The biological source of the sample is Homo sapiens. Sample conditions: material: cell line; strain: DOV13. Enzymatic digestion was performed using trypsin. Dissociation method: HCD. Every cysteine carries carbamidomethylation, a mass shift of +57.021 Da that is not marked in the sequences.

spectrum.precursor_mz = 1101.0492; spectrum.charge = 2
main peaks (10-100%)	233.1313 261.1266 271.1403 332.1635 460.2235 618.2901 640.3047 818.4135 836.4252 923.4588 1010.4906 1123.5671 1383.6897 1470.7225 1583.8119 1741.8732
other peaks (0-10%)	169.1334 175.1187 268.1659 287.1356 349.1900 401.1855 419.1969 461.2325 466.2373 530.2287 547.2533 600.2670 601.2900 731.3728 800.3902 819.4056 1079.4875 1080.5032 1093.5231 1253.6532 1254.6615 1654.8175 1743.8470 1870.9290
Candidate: M[+15.9949]LAQSALSPYLSSPVSSYQR - confident, 99%
Chemical formula: C96H153N25O32S
Matched intensity: 82%
Protein: RNA-binding motif, single-stranded-interacting protein 2 (RBMS2, Q15434)
Residues: 273-292
Neutral mass: 2200.084 Da
Order taken from the database: M1-L2, P9-Y10, P14-V15, Y18-Q19
Labelled peaks:
y12	1383.6897
y13	1470.7225
b2	261.1266
b3	332.1635
y9	1010.4906
y7	836.4252
y14	1583.8119
a2	233.1313
y8	923.4588
y5	640.3047
y16	1741.8732
b8	818.4135
b4	460.2235
y10	1123.5671
b6	618.2901
y1	175.1187
b7	731.3728
b5	547.2533
b8-H2O	800.3902
internal AQS	287.1356
y3	466.2373
y7-NH3	819.4056
b3-CH4SO	268.1659
b5-NH3	530.2287